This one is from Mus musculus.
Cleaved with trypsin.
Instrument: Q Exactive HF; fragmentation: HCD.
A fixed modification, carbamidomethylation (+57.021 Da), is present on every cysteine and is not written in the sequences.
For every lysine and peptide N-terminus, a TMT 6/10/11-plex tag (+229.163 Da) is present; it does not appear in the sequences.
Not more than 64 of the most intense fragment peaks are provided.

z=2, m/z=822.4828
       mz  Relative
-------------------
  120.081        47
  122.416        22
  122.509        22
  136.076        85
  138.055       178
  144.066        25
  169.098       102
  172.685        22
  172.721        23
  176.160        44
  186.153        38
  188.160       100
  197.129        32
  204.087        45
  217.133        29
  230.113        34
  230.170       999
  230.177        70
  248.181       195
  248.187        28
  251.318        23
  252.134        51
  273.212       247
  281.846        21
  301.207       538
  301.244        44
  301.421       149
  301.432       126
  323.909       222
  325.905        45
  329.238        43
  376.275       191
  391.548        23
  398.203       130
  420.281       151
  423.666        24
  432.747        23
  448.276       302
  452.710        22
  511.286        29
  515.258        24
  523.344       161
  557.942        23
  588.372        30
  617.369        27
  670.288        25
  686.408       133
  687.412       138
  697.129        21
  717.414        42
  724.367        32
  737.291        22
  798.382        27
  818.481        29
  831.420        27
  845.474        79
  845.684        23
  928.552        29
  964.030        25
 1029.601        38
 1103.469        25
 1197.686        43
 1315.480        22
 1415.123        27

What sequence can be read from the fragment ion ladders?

With a charge of 2+, the precursor at m/z 822.4828 amounts to 1642.951 Da as a neutral molecule.

y series from the C-terminal end, starting value H2O + H+ (19.018):
y1 376.275: +357.257 = K(+229.16)
y2 523.344: +147.069 = F
y3 686.408: +163.064 = Y
Gap between the last y ion and the whole peptide (MH+): 957.55 = a gap, left open

b ions: N-terminus first, starting mass one proton (1.007):
b1 301.207: +300.200 = A with the terminal +229.16
b2 448.276: +147.069 = F
b(n) 717.414: +269.138 = a gap, left open
b(n) 845.474: +128.060 = Q

Between the cleavages of b 845.474 and y 686.408, by the precursor mass: 113.08 = L/I

Result: AF(269.138 Da)QLYFK, incomplete where a mass is shown. L = Leu or Ile.

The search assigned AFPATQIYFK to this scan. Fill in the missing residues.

- PAT: calculated 269.138, observed 269.138
Total: 1642.949 Da calculated, 1642.951 Da from the precursor.

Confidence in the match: almost certain
Peak identities: 120.081 F immonium; 136.076 Y immonium; 230.170 intact tag; 273.212 a1; 301.207 b1; 376.275 y1; 398.203 PATQ internal; 420.281 a2; 448.276 b2; 511.286 PATQI internal; 523.344 y2; 686.408 y3; 717.414 b5; 845.474 b6